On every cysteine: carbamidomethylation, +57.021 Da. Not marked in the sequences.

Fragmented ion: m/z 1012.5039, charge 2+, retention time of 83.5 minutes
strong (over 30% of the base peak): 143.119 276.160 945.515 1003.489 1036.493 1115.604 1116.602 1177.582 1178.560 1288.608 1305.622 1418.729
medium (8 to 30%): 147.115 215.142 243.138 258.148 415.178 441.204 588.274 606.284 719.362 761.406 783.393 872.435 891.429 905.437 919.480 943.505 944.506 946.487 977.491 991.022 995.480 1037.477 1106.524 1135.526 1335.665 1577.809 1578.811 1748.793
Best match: ELTDFLQAETDKLEDEK (confident)
Chemical formula: C87H138N20O35 | Calculated monoisotopic mass: 2022.9633 Da | Backbone bonds with an ion: 10 of 16 | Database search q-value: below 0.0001 | From protein: Fos-related antigen 1 (FOSL1, P15407) | Organism: Homo sapiens | Order not shown by the fragments: E1-L2, T3-D4, T10-D11, K12-D15
Peak assignments: y1 = 147.12; y2 = 276.16; y6 = 761.41; y8 = 977.49; y9 = 1106.52; y10 = 1177.58; y11 = 1305.62; y12 = 1418.73; y13^2 = 783.39; y15^2 = 891.43; b2 = 243.14; b5 = 606.28; b6 = 719.36; b15 = 1748.79; y2-H2O = 258.15; y11-NH3 = 1288.61; b4-H2O = 441.20; b5-H2O = 588.27; a2 = 215.14; parent-H2O^2 = 1003.49

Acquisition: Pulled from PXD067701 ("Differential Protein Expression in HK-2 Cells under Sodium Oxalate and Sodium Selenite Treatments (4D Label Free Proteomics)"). The analysed material came from Homo sapiens. Sample conditions: strain: HK-2; material: cells; treatment: sodium oxalate. Protease: trypsin. The fragmentation method was HCD, and the measurements were made on Q Exactive.